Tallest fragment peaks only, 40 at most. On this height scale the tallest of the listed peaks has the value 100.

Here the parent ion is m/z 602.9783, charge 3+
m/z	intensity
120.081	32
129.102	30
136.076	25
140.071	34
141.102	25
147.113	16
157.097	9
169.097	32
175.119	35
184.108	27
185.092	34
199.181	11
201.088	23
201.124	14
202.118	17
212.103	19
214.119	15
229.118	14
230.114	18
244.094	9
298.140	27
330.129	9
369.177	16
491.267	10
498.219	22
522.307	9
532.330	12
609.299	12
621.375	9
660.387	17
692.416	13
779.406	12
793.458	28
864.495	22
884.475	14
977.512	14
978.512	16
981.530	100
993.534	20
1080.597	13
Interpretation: QTPAEAEVPSHQLMLR, probability 90%
Formula: C77H127N23O25S | Calculated mass: 1805.9094 Da | Precursor error: +2.0 ppm | Intensity explained: 39% | Backbone bonds with an ion: 7 of 15 | Precursor neutral mass: 1805.913 Da
Fragment matches:
120.081	32	unknown
129.102	30	unknown
136.076	25	unknown
140.071	34	unknown
141.102	25	unknown
147.113	16	unknown
157.097	9	unknown
169.097	32	unknown
175.119	35	y_1
184.108	27	unknown
185.092	34	unknown
199.181	11	unknown
201.088	23	unknown
201.124	14	unknown
202.118	17	a_2
212.103	19	b_2-H2O
214.119	15	unknown
229.118	14	unknown
230.114	18	b_2
244.094	9	unknown
298.140	27	int. PAE
330.129	9	int. EAE
369.177	16	int. PAEA
491.267	10	y_8++
498.219	22	int. PAEAE
522.307	9	unknown
532.330	12	y_4
609.299	12	unknown
621.375	9	unknown
660.387	17	y_5
692.416	13	unknown
779.406	12	unknown
793.458	28	unknown
864.495	22	unknown
884.475	14	y_7
977.512	14	unknown
978.512	16	unknown
981.530	100	y_8
993.534	20	unknown
1080.597	13	y_9

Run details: The protein sample was treated with trypsin for digestion. Setup: Q Exactive HF, HCD.